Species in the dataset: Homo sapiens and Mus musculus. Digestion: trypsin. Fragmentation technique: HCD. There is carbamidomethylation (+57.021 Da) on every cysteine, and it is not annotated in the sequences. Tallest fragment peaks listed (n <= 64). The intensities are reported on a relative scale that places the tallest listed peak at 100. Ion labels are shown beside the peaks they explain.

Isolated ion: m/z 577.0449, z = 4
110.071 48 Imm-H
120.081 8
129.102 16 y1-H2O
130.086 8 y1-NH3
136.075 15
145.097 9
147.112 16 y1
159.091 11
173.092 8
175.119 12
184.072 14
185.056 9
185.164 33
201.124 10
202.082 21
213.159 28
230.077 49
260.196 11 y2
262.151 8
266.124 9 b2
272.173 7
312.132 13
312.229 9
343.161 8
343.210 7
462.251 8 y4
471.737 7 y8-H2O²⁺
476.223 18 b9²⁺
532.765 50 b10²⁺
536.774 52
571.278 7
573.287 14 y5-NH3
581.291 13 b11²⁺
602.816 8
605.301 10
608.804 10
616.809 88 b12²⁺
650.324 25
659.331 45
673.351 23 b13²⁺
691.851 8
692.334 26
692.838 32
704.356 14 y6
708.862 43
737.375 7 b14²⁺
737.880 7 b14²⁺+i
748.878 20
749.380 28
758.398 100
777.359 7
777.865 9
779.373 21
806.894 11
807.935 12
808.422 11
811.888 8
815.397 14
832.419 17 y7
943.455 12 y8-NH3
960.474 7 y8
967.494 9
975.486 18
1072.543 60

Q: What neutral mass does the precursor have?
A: First m/z − 1.00728, then × 4: 2304.150 Da.

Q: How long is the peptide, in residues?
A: 21 residues.

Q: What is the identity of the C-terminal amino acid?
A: Lysine, written K.

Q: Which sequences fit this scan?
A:
  HQGGASRQELPALQQNQSDLK: 99%
Probable second peptide in the scan: NDISSHPPVEGSYAPR [z=3] - y1 (175.119), b2 (230.077), y2 (272.173), b3 (343.161), y3 (343.210), y6 (650.324), y9 (975.486), y10 (1072.543)